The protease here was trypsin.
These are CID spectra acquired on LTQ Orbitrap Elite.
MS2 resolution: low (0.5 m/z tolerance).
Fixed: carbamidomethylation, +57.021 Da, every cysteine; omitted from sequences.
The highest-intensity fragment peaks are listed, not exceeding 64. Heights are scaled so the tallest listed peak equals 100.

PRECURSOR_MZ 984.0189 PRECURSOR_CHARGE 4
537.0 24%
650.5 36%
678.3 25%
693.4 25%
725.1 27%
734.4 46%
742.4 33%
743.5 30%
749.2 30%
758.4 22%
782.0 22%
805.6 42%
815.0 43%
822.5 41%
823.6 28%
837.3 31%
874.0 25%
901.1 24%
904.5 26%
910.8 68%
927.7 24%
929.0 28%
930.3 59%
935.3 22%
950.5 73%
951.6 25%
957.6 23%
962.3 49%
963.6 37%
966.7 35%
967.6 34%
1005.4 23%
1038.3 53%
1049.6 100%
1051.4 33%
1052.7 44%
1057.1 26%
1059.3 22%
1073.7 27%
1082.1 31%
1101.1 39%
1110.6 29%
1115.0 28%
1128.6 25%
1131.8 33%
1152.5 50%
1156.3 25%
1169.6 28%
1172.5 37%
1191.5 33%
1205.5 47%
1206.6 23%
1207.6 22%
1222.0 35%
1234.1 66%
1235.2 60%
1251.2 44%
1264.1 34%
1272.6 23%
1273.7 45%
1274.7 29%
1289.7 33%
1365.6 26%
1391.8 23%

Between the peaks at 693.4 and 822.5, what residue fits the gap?
With a residue mass of 129.0, glutamate (E) matches the gap of 129.1.

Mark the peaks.
1049.6 is y9; 950.5 is y8; 1234.1 is y24++ or b35+++; 1038.3 is b30+++; 1152.5 is b33+++; 1205.5 is y11; 734.4 is b13++ or b20+++; 815.0 is b23+++; 822.5 is y7; 1101.1 is b20++; 1172.5 is b22++; 1222.0 is b23++; 742.4 is b6; 1110.6 is b10-NH3; 1115.0 is b32+++; 678.3 is b12++; 1128.6 is y22++; 951.6 is y8 isotope; 693.4 is y6; 1272.6 is b24++; 1206.6 is y11 isotope; 782.0 is b22+++; 758.4 is b21+++

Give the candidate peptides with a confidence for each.
LDRLDEPSSNKVLPITIHGDAAVTGQGVVQETLNMSK 0.99

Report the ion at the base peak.
At m/z 1049.6 the ion is y9, which denotes the last 9 residues (VQETLNMSK), charge 1+.

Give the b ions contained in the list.
b6, b12, b20, b21, b22, b23, b24, b30, b32 and b33.